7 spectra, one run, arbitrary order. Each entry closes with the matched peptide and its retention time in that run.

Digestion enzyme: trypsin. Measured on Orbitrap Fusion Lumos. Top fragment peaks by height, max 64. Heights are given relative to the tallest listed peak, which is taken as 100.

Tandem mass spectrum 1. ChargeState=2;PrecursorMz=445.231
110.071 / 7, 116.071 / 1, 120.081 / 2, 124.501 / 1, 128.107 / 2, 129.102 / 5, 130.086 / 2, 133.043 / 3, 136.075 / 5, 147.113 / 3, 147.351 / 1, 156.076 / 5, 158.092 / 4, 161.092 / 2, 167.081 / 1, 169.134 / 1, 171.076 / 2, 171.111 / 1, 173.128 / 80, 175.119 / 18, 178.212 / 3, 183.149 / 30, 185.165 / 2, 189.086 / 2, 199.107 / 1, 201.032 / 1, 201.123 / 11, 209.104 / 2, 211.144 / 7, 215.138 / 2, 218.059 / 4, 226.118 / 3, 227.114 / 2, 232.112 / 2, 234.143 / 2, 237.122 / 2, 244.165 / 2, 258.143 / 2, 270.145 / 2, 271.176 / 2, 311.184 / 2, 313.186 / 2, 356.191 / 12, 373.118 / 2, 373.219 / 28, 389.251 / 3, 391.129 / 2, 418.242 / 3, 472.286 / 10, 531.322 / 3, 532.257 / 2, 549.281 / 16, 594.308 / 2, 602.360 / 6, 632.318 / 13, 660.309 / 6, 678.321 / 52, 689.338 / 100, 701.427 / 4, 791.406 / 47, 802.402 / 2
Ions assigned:
mz,ion
133.043,imm(C(cam))
158.092,y(1)-NH3+
171.111,internal LG
173.128,a(2)+
175.119,y(1)+
199.107,internal PT
201.123,b(2)+
218.059,internal GC(+57.02)
258.143,b(3)+
356.191,y(3)-NH3+
373.219,y(3)+
472.286,y(4)+
632.318,y(5)+
689.338,y(6)+
Rank 1: SLGC(+57.02)VPTR (95%)
Probable second peptide in the scan: STVALTAAR [z=2] - b(2)+ 189.086, y(4)+ 418.242, y(5)+ 531.322, y(6)+ 602.360, y(7)+ 701.427
tR = 5.4 min

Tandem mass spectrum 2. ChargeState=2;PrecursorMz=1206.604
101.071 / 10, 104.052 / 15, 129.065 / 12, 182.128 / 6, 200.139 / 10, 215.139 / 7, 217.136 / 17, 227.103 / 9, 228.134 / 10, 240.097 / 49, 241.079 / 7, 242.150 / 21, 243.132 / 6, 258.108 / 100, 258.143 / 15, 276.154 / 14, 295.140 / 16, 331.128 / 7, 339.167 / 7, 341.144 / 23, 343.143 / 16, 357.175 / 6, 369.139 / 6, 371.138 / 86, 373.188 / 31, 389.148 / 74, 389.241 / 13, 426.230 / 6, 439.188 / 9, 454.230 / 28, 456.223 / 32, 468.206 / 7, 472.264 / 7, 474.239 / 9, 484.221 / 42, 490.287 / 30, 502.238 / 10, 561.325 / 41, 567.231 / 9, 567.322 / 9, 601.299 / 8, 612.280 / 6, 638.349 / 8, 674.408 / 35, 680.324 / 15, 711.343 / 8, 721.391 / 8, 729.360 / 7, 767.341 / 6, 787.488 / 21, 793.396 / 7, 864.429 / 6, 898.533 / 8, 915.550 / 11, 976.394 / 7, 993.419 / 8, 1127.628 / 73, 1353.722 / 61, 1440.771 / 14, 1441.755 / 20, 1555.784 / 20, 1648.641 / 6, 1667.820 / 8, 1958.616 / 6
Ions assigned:
mz,ion
101.071,imm(Q)
104.052,imm(M)
200.139,internal QV-CO
215.139,internal TL
227.103,internal PE
228.134,internal QV
240.097,b(2)-H2O+
241.079,b(2)-NH3+
242.150,internal IQ
243.132,internal LE
258.108,b(2)+
258.143,y(2)-H2O+
276.154,y(2)+
341.144,internal PDQ
357.175,internal DQL
371.138,b(3)-H2O+
373.188,internal QMI
389.148,b(3)+
389.241,y(3)+
454.230,internal PDQL
474.239,a(4)+
484.221,b(4)-H2O+
490.287,y(4)+
502.238,b(4)+
561.325,y(5)+
612.280,b(5)-H2O+
638.349,internal PDQLLA
674.408,y(6)+
680.324,internal PEPDQL
711.343,b(6)-H2O+
729.360,b(6)+
787.488,y(7)+
898.533,y(8)-NH3+
915.550,y(8)+
1127.628,y(10)+
1353.722,y(12)+
1440.771,y(13)+
1555.784,y(14)+
Rank 1: EQMIQVQDSPEPDQLLATLEK (99%)
tR = 15.3 min

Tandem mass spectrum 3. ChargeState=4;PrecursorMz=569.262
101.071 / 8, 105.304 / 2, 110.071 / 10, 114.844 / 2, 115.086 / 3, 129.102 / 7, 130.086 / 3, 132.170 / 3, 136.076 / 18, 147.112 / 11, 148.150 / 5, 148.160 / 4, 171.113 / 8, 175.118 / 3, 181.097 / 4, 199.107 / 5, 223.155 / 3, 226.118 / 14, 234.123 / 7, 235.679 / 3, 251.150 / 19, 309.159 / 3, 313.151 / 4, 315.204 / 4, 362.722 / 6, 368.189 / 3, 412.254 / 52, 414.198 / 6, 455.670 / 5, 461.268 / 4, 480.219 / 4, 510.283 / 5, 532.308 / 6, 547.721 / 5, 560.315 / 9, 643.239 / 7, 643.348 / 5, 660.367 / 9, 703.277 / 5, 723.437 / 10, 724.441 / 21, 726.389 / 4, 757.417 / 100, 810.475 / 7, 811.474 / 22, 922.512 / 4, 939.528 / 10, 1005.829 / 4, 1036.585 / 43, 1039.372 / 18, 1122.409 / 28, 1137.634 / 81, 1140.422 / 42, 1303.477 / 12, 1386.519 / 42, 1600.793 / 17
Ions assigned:
mz,ion
101.071,imm(Q)
110.071,imm(H)
129.102,y(1)-H2O+
130.086,y(1)-NH3+
136.076,imm(Y)
147.112,y(1)+
223.155,a(2)+
226.118,internal PQ
251.150,b(2)+
455.670,b(7)++
532.308,y(5)+
643.239,b(10)-H2O++
643.348,y(6)-NH3+
660.367,y(6)+
757.417,y(7)+
1039.372,b(8)+
1122.409,b(9)-H2O+
1140.422,b(9)+
1303.477,b(10)+
1386.519,b(11)-H2O+
Rank 1: LHC(+57.02)SHC(+57.02)DETYTLPQNGTIK (99%)
tR = 6.2 min

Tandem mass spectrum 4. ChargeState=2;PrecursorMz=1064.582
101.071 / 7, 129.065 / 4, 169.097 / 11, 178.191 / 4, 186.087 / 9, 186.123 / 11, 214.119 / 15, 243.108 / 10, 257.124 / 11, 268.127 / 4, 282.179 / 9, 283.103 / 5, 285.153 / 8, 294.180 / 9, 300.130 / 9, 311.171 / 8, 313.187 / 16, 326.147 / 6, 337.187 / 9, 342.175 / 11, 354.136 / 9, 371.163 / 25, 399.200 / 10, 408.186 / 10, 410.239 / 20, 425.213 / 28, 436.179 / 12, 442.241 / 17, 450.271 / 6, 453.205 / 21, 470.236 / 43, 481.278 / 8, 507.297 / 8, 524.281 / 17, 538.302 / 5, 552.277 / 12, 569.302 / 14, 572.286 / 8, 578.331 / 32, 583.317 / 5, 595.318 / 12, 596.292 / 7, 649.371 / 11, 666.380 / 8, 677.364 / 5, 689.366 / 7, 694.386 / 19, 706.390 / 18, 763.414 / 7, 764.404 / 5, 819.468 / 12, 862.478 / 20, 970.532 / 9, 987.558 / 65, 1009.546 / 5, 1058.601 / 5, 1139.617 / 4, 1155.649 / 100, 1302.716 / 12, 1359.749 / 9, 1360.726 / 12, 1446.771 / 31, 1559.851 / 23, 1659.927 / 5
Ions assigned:
mz,ion
101.071,a(2)+
129.065,b(2)+
169.097,internal PA
186.087,internal GQ
186.123,internal NV-CO
214.119,internal NV
243.108,internal QN
257.124,b(3)+
282.179,internal PAL
285.153,internal ANV
294.180,y(2)+
300.130,internal GQN
313.187,internal NVV
337.187,internal PAPA
342.175,internal QNV
354.136,b(4)-NH3+
371.163,b(4)+
399.200,internal GQNV
410.239,internal PALQ
442.241,a(5)+
450.271,internal PAPAL
453.205,b(5)-NH3+
470.236,b(5)+
481.278,internal PALQA
507.297,y(4)+
552.277,b(6)-NH3+
569.302,b(6)+
578.331,y(5)+
595.318,internal PALQAN
689.366,y(6)-NH3+
706.390,y(6)+
819.468,y(7)+
970.532,y(9)-NH3+
987.558,y(9)+
1058.601,y(10)+
1155.649,y(11)+
1302.716,y(12)+
1359.749,y(13)+
1446.771,y(14)+
1559.851,y(15)+
Rank 1: AGQNVVLSGFPAPALQANVFK (99%)
tR = 15.1 min

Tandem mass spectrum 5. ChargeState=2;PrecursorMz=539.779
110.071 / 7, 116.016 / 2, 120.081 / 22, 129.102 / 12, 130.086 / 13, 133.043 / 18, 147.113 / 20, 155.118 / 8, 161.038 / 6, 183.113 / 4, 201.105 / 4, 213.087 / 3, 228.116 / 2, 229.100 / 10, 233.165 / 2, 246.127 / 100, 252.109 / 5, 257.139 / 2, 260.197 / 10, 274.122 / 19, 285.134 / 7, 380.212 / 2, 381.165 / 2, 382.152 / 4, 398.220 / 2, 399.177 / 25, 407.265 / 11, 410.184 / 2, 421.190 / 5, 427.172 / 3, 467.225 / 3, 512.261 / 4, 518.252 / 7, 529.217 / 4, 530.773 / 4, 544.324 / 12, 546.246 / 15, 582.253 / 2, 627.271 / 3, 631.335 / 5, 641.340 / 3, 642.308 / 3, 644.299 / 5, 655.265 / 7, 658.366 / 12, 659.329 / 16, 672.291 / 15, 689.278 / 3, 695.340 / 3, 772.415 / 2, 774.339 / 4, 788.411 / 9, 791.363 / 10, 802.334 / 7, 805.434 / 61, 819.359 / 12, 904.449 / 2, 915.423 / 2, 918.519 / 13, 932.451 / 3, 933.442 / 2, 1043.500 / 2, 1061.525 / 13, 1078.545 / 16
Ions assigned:
mz,ion
110.071,imm(H)
120.081,imm(F)
129.102,y(1)-H2O+
130.086,y(1)-NH3+
133.043,a(1)+
147.113,y(1)+
246.127,a(2)+
252.109,internal NH
257.139,internal HF-CO
260.197,y(2)+
274.122,b(2)+
285.134,internal HF
398.220,internal HFL
399.177,internal FNH
407.265,y(3)+
410.184,b(6)++
421.190,b(3)+
512.261,internal LFNH
530.773,parent-H2O++
544.324,y(4)+
546.246,internal FNHF
641.340,y(5)-NH3+
644.299,a(5)+
655.265,b(5)-NH3+
658.366,y(5)+
672.291,b(5)+
788.411,y(6)-NH3+
791.363,a(6)+
802.334,b(6)-NH3+
805.434,y(6)+
819.359,b(6)+
904.449,a(7)+
915.423,b(7)-NH3+
918.519,y(7)+
932.451,b(7)+
1078.545,parent+
Rank 1: C(+57.02)LFNHFLK (99%)
tR = 9.0 min

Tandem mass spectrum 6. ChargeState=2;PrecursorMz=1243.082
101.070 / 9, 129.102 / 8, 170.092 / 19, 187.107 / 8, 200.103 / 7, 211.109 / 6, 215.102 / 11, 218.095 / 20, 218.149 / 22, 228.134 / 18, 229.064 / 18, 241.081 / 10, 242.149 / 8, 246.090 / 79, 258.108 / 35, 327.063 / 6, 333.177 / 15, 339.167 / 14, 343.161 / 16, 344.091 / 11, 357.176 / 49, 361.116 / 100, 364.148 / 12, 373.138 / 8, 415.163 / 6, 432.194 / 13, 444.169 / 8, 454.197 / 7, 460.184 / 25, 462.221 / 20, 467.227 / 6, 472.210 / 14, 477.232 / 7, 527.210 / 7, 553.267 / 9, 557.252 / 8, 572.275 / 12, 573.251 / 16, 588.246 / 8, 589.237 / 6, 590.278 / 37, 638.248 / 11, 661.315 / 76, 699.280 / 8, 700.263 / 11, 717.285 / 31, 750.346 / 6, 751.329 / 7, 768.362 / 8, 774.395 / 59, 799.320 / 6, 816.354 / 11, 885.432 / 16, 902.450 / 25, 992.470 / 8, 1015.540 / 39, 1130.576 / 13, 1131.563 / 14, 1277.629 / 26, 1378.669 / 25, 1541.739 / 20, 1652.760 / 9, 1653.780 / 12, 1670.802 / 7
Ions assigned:
mz,ion
101.070,imm(Q)
129.102,y(1)-H2O+
187.107,internal DV-CO
200.103,internal AQ
215.102,internal DV
218.095,a(2)+
218.149,y(2)+
228.134,internal VQ
229.064,b(2)-NH3+
242.149,internal LQ
246.090,b(2)+
258.108,internal QE
333.177,y(3)+
339.167,internal VQE-H2O
343.161,internal DVQ
344.091,b(3)-NH3+
357.176,internal VQE
361.116,b(3)+
364.148,internal TFD
444.169,internal AQED
460.184,b(4)+
462.221,y(4)+
477.232,internal TFDL
527.210,internal YTFD
573.251,y(5)-NH3+
588.246,b(5)+
590.278,y(5)+
661.315,y(6)+
699.280,b(6)-H2O+
700.263,b(6)-NH3+
717.285,b(6)+
774.395,y(7)+
799.320,b(7)-NH3+
816.354,b(7)+
885.432,y(8)-NH3+
902.450,y(8)+
1015.540,y(9)+
1130.576,y(10)+
1277.629,y(11)+
1378.669,y(12)+
1541.739,y(13)+
1652.760,y(14)-NH3+
Rank 1: NMDVQEVQYTFDLQLAQEDAK (99%)
tR = 14.7 min

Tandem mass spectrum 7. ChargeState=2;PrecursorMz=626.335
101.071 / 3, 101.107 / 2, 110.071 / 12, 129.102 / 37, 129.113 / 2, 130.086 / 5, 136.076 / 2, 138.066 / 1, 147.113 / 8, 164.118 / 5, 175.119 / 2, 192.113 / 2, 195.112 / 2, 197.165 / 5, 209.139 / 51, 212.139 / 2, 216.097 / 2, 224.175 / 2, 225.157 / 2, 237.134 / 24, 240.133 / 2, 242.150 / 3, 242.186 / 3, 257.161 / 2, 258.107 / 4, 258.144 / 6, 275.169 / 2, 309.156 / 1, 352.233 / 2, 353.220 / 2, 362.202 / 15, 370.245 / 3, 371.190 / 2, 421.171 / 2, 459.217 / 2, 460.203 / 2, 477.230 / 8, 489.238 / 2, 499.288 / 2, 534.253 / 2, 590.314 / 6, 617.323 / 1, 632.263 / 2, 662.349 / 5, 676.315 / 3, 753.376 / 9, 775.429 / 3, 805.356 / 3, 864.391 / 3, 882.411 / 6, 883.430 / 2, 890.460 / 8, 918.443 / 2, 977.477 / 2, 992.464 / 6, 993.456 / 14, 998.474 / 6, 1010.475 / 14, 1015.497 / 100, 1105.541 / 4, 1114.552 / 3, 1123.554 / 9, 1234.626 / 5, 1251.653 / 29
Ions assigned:
mz,ion
101.071,imm(Q)
101.107,a(1)+
129.102,y(1)-H2O+
130.086,y(1)-NH3+
136.076,imm(Y)
147.113,y(1)+
224.175,b(2)-H2O+
225.157,b(2)-NH3+
242.186,b(2)+
257.161,y(2)-H2O+
258.144,y(2)-NH3+
275.169,y(2)+
352.233,b(3)-H2O+
353.220,b(3)-NH3+
362.202,y(3)+
370.245,b(3)+
371.190,internal LQE
421.171,internal QEY
459.217,y(4)-H2O+
460.203,y(4)-NH3+
477.230,y(4)+
499.288,b(4)+
534.253,internal LQEY
590.314,y(5)+
617.323,parent-H2O++
662.349,b(5)+
753.376,y(6)+
775.429,b(6)+
882.411,y(7)+
890.460,b(7)+
977.477,b(8)+
992.464,y(8)-H2O+
993.456,y(8)-NH3+
1010.475,y(8)+
1105.541,b(9)+
1123.554,y(9)+
1251.653,parent+
Rank 1: KLQEYIDSQK (99%)
tR = 4.9 min